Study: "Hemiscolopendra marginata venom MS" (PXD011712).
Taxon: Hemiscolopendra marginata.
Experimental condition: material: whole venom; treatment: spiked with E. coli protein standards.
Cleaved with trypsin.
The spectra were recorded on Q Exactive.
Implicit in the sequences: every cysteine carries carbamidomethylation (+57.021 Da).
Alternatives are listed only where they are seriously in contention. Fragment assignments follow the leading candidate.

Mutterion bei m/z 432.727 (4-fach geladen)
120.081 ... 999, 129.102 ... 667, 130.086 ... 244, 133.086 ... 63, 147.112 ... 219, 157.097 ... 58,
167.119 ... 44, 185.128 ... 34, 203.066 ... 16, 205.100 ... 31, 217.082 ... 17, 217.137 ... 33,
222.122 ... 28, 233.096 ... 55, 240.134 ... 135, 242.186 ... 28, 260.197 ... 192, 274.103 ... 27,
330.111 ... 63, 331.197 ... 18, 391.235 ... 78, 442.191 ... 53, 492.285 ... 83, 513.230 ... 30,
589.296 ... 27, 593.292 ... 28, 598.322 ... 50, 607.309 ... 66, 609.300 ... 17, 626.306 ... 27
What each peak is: 147.112 = y_1; 260.197 = y_2; 391.235 = y_3; 492.285 = y_4; 607.309 = y_5; 129.102 = y_1-H2O; 130.086 = y_1-NH3; 242.186 = y_2-H2O; 589.296 = y_5-H2O; 240.134 = b_2-H2O; 442.191 = b_4-H2O; 513.230 = b_5-H2O; 626.306 = b_6-H2O; 185.128 = int AI; 203.066 = int SD; 205.100 = int TM-CO; 217.082 = int DT; 233.096 = int TM; 274.103 = int SDA; 331.197 = int KTT; 120.081 = immonium F
Candidate sequences: {"EKSDAIKTTFDTMLK": "fairly high, 90%"}
Formula: C75H126N18O26S | Explained intensity: 89% | Bonds covered: 5 of 14 | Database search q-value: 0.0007 | Source protein: Venom Protein (A0A646QC78) | Protein positions: 155-169 | Measured neutral mass: 1726.879 Da | Order taken from the database: E1-F10